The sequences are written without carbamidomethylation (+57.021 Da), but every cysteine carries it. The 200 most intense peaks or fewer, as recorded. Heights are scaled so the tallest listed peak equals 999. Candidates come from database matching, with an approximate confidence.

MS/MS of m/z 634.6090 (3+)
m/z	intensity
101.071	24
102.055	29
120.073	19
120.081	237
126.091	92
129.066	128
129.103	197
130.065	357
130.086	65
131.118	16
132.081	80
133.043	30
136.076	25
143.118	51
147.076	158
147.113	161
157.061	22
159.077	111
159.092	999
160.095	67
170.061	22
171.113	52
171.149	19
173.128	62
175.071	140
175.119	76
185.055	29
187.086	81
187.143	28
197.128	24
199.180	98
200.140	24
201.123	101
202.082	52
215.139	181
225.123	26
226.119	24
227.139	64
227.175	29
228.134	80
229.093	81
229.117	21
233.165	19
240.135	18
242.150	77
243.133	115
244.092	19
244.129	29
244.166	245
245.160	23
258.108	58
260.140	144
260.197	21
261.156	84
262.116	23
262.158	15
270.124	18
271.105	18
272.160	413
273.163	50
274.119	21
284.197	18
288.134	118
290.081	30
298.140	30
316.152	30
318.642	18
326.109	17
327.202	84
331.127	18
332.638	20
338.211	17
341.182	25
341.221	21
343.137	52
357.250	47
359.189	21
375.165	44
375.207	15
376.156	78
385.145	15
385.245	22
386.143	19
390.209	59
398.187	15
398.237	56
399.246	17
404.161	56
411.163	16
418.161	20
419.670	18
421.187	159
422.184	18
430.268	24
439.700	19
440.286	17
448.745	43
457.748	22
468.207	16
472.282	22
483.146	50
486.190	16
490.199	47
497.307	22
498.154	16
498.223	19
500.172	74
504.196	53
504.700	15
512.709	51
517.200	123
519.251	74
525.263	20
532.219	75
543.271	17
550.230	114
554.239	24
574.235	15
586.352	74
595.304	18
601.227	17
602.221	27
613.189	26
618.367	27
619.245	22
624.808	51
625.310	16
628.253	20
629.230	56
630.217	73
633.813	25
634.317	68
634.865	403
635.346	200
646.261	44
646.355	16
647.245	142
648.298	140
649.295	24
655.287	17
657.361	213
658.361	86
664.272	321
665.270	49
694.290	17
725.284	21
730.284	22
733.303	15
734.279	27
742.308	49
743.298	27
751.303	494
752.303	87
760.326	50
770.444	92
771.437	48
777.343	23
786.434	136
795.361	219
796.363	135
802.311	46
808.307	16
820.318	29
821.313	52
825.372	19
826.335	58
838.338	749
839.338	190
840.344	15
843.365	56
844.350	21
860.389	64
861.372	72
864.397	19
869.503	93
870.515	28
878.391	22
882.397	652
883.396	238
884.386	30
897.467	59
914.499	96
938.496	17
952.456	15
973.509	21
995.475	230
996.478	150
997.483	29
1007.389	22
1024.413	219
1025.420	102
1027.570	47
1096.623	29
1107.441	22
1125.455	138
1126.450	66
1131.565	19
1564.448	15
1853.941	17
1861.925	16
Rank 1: SSNNNFLTWSSNECNK
Confidence: very strong, 99%
Mods: only the fixed ones; Elemental formula: C78H116N24O30S; Theoretical neutral mass: 1900.8010 Da; Error: +2.2 ppm; Bond coverage: 12 of 15; From protein: Regenerating islet-derived protein 4 (REG4, Q9BYZ8); Residues: 133-148; Protein's organism: Homo sapiens; Residues the ladder does not order: none
Peak identities:
mz,ion
102.055,E immonium
120.081,F immonium
129.103,y(1)-18
130.086,y(1)-17
133.043,C(cam) immonium
147.076,a(2)
147.113,y(1)
157.061,b(2)-18
159.092,W immonium
160.095,W immonium isotope
175.071,b(2)
187.143,internal LT-28
197.128,internal LT-18
202.082,internal SN
215.139,internal LT
229.093,internal NN
244.092,internal NE
244.129,y(2)-17
260.140,internal TW-28
261.156,y(2)
262.116,internal NF
262.158,y(2) isotope
270.124,internal TW-18
271.105,b(3)-18
274.119,internal WS
288.134,internal TW
290.081,internal EC
331.127,internal SNE
332.638,y(5)^2
343.137,internal NNN
375.165,internal TWS
376.156,y(6)^2
385.145,b(4)-18
404.161,y(3)-17
411.163,y(7)-17^2
419.670,y(7)^2
421.187,y(3)
500.172,b(5)-17
504.196,y(8)-17^2
504.700,y(8)-17^2 isotope
512.709,y(8)^2
517.200,b(5)
532.219,y(4)-18
550.230,y(4)
646.261,b(6)-18
647.245,b(6)-17
664.272,b(6)
665.270,b(6) isotope
734.279,y(6)-17
751.303,y(6)
752.303,y(6) isotope
760.326,b(7)-17
777.343,b(7)
820.318,y(7)-18
821.313,y(7)-17
838.338,y(7)
839.338,y(7) isotope
840.344,y(7) 2nd isotope
860.389,b(8)-18
861.372,b(8)-17
878.391,b(8)
1007.389,y(8)-17
1024.413,y(8)
1025.420,y(8) isotope
1107.441,y(9)-18
1125.455,y(9)
1126.450,y(9) isotope
Likely also present: ELLQEAGVSVPK, charge 2, m/z 635.36; its peaks: b(2) 243.133, y(2) 244.166, y(4) 430.268, y(6) 586.352, y(8) 786.434, y(9) 914.499

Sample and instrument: Derived from Homo sapiens. Sample conditions: material: colorectal tissue, microdissected cells (FFPE); clinical group: adenoma. Frag. method: HCD.